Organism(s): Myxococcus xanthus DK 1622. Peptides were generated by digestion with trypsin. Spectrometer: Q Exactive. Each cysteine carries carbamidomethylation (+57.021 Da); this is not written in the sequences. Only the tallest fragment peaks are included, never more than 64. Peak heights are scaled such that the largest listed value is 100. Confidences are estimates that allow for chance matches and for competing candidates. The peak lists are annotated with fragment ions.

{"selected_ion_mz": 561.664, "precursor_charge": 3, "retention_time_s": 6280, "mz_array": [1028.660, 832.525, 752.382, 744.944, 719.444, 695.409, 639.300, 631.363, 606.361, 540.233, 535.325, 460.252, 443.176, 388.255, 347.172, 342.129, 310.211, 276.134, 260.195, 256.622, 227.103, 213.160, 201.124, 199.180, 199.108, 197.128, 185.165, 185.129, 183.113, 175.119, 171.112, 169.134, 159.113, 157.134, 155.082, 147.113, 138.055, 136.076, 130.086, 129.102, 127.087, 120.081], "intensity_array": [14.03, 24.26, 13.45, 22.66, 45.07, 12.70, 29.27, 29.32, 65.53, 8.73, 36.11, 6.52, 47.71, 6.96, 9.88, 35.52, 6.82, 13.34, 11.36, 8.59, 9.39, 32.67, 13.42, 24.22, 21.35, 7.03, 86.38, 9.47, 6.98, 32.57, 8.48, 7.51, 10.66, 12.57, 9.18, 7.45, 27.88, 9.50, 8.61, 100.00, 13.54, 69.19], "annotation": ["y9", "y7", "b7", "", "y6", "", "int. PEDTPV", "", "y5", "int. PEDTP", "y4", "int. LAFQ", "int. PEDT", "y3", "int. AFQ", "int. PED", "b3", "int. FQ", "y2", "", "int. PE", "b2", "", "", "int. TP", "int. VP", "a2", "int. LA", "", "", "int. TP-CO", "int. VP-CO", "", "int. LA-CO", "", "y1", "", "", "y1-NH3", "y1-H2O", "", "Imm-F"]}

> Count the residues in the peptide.
Peptide length = 15 residues.

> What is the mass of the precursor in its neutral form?
1681.970 Da, the result of (m/z minus 1.00728) times 3.

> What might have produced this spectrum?
- LVPEDTPVLLAFQLK - 0.99

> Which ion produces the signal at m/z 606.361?
The ion at m/z 606.361 is y5, corresponding to the last 5 residues (AFQLK), charge 1+.

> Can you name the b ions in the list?
b2, b3 and b7.

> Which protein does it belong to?
Uncharacterized protein (MXAN_0584, Q1DES1), residues 343 to 357.

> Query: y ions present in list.
y1, y2, y3, y4, y5, y6, y7 and y9.